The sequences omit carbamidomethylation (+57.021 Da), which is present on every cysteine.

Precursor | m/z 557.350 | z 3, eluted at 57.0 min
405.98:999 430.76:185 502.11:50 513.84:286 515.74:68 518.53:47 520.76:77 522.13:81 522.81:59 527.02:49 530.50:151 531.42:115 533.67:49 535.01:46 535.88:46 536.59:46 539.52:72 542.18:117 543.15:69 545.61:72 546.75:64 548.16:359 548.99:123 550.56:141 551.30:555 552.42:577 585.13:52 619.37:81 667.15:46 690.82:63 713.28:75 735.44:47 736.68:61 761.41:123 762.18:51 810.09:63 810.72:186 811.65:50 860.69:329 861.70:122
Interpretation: unidentified
Observed mass: 1669.028 Da

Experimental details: The study uses proteomics to examine how plant-derived smoke promotes the growth of soybean. Recorded for this sample: organism: Glycine max (soybean). Digestion protease: trypsin. Instrument for these spectra: LTQ Orbitrap. Fragment masses are of low resolution, good to about 0.5 m/z.